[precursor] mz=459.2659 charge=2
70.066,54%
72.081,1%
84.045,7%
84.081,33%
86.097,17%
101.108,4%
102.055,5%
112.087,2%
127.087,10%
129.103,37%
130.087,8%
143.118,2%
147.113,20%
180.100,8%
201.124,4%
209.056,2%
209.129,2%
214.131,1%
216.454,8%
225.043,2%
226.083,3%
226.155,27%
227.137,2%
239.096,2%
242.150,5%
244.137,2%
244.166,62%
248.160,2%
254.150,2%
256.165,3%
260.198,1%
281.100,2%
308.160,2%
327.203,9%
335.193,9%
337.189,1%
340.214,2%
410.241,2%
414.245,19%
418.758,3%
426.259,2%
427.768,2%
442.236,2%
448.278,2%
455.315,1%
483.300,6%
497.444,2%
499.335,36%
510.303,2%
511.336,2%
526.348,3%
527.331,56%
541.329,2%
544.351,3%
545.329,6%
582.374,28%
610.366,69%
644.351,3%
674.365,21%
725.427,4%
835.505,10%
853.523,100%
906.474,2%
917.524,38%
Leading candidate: (cam)-RVTIM(ox)PK
Chance of being right: 80%
Close rivals: something else (20%)
Measured neutral mass: 916.517 Da
Identified fragments: imm P = 70.066 | imm V = 72.081 | imm K-NH3 = 84.081 | imm L/I = 86.097 | imm K = 101.108 | imm R-NH3 = 112.087 | y1-H2O = 129.103 | y1-NH3 = 130.087 | y1 = 147.113 | b1 = 214.131 | y2-H2O = 226.155 | y2-NH3 = 227.137 | y2 = 244.166 | y3-CH4SO = 327.203 | b3 = 414.245 | a4 = 499.335 | b4-NH3 = 510.303 | b4 = 527.331 | b5-CH4SO = 610.366 | b5 = 674.365 | precursor = 917.524

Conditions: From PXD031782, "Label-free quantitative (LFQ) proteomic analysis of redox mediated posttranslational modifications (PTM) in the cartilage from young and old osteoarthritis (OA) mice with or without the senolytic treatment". Organism: Mus musculus. The sample: strain: C57BL/6; material: knee joint cartilage; health: osteoarthritis (anterior cruciate ligament transection). The peptides come from proteins digested with trypsin. The peptides were measured on Q Exactive HF.